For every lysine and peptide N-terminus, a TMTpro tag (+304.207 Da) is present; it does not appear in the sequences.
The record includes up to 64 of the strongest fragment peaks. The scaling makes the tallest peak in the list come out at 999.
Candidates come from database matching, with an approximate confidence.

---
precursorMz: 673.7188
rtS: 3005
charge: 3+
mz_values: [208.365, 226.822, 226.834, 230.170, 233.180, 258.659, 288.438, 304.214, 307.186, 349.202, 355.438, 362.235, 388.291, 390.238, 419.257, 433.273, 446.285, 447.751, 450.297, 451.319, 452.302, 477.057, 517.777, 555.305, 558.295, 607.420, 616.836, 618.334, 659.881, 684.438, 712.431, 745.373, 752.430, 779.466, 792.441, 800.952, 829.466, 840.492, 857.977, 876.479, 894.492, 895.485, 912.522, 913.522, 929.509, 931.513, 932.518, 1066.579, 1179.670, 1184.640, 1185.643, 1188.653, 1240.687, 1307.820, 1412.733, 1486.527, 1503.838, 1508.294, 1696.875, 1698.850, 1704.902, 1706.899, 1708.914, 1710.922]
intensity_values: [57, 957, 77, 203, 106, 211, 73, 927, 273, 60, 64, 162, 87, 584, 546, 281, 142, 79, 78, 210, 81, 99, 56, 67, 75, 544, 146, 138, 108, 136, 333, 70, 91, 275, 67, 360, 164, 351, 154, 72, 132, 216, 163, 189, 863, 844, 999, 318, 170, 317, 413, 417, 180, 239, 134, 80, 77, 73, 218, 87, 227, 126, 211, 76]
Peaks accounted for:
| m/z | ion |
|---|---|
| 607.42 | y2 |
| 304.21 | y2++ |
| 779.47 | y4 |
| 390.24 | y4++ |
| 894.49 | y5 |
| 447.75 | y5++ |
| 1066.58 | y7 |
| 1179.67 | y8 |
| 1503.84 | y11 |
| 752.43 | y11++ |
| 800.95 | y12++ |
| 829.47 | y13++ |
| 362.24 | b1 |
| 419.26 | b2 |
| 712.43 | b5 |
| 840.49 | b6 |
| 1240.69 | b10 |
| 1412.73 | b12 |
| 876.48 | y5-H2O |
| 792.44 | y12-NH3++ |
| 684.44 | a5 |
Proposed peptide: GGPPVQITADGDKR
Posterior probability: 99%
PTMs: only the fixed ones
Molecular formula: C75[13C]14H149N21[15N]4O27
Calculated monoisotopic mass: 2018.1406 Da
Precursor mass error: -3.0 ppm
Bonds covered: 9 of 13
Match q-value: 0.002
Source protein: Uncharacterized protein (Bd2573, Q6MK40)
Location: 92-105
Protein's organism: Bdellovibrio bacteriovorus
Precursor neutral mass: 2018.135 Da
Termini: one end was not made by the enzyme

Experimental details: The protease here was trypsin. Data acquired on Orbitrap Fusion Lumos.